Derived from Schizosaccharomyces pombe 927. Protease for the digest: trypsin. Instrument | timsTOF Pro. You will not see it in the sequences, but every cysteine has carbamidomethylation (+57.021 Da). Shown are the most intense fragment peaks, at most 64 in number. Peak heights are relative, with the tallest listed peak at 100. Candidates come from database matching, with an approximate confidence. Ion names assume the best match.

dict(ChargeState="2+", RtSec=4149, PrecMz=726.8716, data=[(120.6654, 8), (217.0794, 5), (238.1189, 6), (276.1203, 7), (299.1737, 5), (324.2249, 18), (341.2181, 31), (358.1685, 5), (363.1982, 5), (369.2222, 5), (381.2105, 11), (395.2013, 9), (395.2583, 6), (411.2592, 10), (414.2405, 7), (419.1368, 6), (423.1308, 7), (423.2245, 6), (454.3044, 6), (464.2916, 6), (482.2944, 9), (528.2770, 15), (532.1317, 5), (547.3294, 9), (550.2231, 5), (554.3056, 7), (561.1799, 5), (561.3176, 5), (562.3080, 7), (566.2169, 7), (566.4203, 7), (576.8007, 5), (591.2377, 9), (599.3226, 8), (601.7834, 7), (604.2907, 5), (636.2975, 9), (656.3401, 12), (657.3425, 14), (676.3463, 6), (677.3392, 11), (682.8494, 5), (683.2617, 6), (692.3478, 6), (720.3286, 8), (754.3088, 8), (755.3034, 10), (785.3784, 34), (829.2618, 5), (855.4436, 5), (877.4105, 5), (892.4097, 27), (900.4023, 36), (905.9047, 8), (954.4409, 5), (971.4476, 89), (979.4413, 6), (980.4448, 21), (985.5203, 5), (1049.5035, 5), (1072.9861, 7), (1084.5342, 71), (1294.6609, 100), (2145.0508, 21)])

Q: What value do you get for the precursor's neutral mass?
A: By the relation M = (m/z − 1.00728) × 2, M is 1451.729 Da.

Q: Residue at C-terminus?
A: K = lysine.

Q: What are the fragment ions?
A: b3-H2O at 238.1189 | internal-PIL at 324.2249 | y3-H2O at 363.1982 | y3 at 381.2105 | internal-SPIL at 411.2592 | b5-H2O at 464.2916 | b5 at 482.2944 | y4 at 528.2770 | y5 at 599.3226 | y6 at 656.3401 | y13-NH3++ at 682.8494 | y7 at 785.3784 | y8 at 900.4023 | y9 at 971.4476 | y10 at 1084.5342 | y12 at 1294.6609

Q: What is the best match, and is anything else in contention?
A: ASPILADEGAFYAK
Confidence: confident